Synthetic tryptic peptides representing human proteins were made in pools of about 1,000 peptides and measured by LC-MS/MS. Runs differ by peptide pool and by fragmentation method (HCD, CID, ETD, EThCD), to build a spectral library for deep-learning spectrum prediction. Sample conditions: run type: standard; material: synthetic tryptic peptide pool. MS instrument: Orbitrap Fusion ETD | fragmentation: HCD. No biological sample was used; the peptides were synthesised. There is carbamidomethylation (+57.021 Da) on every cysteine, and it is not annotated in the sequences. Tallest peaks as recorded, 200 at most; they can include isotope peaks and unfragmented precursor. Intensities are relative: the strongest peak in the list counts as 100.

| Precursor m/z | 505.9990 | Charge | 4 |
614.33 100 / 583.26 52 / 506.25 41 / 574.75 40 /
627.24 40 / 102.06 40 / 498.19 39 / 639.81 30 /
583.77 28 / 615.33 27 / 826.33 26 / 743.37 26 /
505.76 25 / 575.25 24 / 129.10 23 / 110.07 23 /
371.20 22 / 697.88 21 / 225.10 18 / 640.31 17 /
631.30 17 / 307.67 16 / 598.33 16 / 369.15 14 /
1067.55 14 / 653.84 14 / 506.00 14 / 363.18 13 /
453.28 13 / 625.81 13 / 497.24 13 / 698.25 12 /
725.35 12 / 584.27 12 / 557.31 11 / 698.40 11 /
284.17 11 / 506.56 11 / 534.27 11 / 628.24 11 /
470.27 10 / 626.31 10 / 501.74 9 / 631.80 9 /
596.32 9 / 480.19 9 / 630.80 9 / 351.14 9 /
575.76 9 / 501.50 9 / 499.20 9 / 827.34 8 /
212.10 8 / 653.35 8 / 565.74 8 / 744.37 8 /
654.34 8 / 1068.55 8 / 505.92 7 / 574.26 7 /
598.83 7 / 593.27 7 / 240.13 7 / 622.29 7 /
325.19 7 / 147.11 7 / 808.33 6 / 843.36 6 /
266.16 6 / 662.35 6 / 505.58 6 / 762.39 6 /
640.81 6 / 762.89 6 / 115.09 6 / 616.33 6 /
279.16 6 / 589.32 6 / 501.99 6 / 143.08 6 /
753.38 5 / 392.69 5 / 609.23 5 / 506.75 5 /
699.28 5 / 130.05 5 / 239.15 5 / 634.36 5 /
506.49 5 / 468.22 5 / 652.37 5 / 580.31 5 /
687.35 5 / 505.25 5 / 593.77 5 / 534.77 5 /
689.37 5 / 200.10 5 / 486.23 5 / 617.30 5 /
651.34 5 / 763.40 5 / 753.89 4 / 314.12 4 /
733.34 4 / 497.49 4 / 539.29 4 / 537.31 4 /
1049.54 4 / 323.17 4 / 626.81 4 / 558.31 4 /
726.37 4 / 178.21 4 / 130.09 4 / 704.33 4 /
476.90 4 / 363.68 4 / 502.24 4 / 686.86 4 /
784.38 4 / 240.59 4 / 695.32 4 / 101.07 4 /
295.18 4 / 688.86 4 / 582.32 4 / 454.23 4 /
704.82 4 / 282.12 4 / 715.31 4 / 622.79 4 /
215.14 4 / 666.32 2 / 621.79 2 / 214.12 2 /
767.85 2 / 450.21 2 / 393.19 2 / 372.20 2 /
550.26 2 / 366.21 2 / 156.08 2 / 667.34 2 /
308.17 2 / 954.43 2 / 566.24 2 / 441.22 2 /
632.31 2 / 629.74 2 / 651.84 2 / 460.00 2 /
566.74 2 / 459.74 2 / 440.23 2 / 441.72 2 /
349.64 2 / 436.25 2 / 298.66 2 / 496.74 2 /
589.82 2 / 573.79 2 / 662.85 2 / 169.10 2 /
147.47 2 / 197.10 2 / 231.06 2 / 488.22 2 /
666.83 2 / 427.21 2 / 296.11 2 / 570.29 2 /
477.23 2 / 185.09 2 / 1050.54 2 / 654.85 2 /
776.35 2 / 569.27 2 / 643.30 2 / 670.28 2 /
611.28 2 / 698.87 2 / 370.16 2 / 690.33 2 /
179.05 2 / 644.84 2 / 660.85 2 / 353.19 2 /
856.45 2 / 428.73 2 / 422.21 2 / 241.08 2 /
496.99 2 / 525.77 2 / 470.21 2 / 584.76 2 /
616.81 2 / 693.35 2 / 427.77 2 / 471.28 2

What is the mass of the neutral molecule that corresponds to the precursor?
Take the m/z, subtract 1.00728, multiply what remains by 4, and you get 2019.967 Da.

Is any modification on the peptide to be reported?
No reportable modification.

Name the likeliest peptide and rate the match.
{"HSGSEEAQKPNLEGSVSHK": "99%"}

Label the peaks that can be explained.
immonium Q = 101.07, immonium E = 102.06, immonium H = 110.07, y1-H2O = 129.10, y1-NH3 = 130.09, y1 = 147.11, a2 = 197.10, int AQ = 200.10, int PN = 212.10, b2 = 225.10, b5-H2O^2 = 240.59, y2-H2O = 266.16, y5^2 = 279.16, b3 = 282.12, y2 = 284.17, y6-H2O^2 = 298.66, y6^2 = 307.67, y6^2 isotope = 308.17, b6^2 = 314.12, int PNL = 325.19, b7^2 = 349.64, b4-H2O = 351.14, y3-H2O = 353.19, y7-H2O^2 = 363.18, y7-H2O^2 isotope = 363.68, b4 = 369.15, b4 isotope = 370.16, y3 = 371.20, y8^2 = 428.73, int KPNL = 453.28, int PNLE = 454.23, a5 = 470.21, y4 = 470.27, y4 isotope = 471.28, b5-H2O = 480.19, b5 = 498.19, b5 isotope = 499.20, precursor-H2O^4 = 501.50, precursor-NH3^4 = 501.74, precursor-NH3^4 isotope = 501.99, precursor-NH3^4 2nd isotope = 502.24, precursor^4 = 506.00, y10-NH3^2 = 525.77, y10^2 = 534.27, y10^2 isotope = 534.77, y5-H2O = 539.29, y5 = 557.31, y5 isotope = 558.31, b11-H2O^2 = 574.26, b11-NH3^2 = 574.75, b11-NH3^2 isotope = 575.25, b11-NH3^2 2nd isotope = 575.76, b11^2 = 583.26, b11^2 isotope = 583.77, b11^2 2nd isotope = 584.27, b11^2 3rd isotope = 584.76, y11-H2O^2 = 589.32, y11-H2O^2 isotope = 589.82, y11^2 = 598.33, y11^2 isotope = 598.83, b6-H2O = 609.23, y6 = 614.33, y6 isotope = 615.33, y6 2nd isotope = 616.33, b6 = 627.24, b6 isotope = 628.24, b12-H2O^2 = 630.80, b12-NH3^2 = 631.30, b12-NH3^2 isotope = 631.80, b12-NH3^2 2nd isotope = 632.31, b12^2 = 639.81, b12^2 isotope = 640.31, b12^2 2nd isotope = 640.81, y12-H2O^2 = 653.35, y12-NH3^2 = 653.84, y12-NH3^2 isotope = 654.34, y12-NH3^2 2nd isotope = 654.85, y12^2 = 662.35, y12^2 isotope = 662.85, y13-H2O^2 = 688.86, y13-H2O^2 isotope = 689.37, b13-H2O^2 = 695.32, y13^2 = 697.88, b13^2 = 704.33, b13^2 isotope = 704.82, y7-H2O = 725.35, y7-H2O isotope = 726.37, y7 = 743.37, y7 isotope = 744.37, y14-H2O^2 = 753.38, y14-H2O^2 isotope = 753.89, y14^2 = 762.39, y14^2 isotope = 762.89, y14^2 2nd isotope = 763.40, b15^2 = 776.35, b8-H2O = 808.33, b8 = 826.33, b8 isotope = 827.34, y8 = 856.45, b9 = 954.43, y10-H2O = 1049.54, y10-H2O isotope = 1050.54, y10 = 1067.55, y10 isotope = 1068.55

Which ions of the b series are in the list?
b2, b3, b4, b5, b6, b7, b8, b9, b11, b12, b13 and b15.

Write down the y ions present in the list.
y1, y2, y3, y4, y5, y6, y7, y8, y10, y11, y12, y13 and y14.